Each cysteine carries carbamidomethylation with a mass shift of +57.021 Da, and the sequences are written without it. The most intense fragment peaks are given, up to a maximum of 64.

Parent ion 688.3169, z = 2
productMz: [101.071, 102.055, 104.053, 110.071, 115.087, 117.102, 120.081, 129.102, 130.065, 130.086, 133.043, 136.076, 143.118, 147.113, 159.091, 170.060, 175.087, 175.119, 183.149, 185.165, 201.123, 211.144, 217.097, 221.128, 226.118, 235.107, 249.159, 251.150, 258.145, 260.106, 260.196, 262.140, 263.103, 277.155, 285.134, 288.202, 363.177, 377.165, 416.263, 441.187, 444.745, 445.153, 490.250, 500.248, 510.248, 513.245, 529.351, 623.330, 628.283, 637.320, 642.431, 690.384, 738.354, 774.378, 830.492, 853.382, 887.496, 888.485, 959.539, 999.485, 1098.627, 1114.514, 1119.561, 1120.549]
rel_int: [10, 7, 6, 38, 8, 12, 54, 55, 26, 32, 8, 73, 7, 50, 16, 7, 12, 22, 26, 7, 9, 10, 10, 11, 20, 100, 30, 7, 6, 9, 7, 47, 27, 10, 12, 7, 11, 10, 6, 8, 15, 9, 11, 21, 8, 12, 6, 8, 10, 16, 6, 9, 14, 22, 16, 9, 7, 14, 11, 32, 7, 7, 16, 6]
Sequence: DFNPQHFLDDK 99%
Modifications: none
Share of listed intensity explained: 52%
Bond coverage: 8 of 10
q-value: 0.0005
Stretches of unproven order: D1-F2, P4-Q5
Fragment matches: {"101.071": "immonium Q", "110.071": "immonium H", "120.081": "immonium F", "129.102": "y1-H2O", "130.086": "y1-NH3", "147.113": "y1", "226.118": "int PQ", "235.107": "a2", "262.140": "y2", "263.103": "b2", "285.134": "int HF", "363.177": "int PQH", "377.165": "y3", "490.250": "y4", "500.248": "y8^2", "510.248": "int PQHF", "513.245": "int HFLD", "623.330": "int PQHFL", "637.320": "y5", "738.354": "int PQHFLD", "774.378": "y6"}

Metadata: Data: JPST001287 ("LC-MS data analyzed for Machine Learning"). The sample material stems from Mus musculus. Conditions of this sample: strain: C57BL/6; material: liver; health: healthy adult male; extract: tryptic and Lys-C peptides. Cleaved with trypsin. The mass spectrometer used for acquisition was Q Exactive.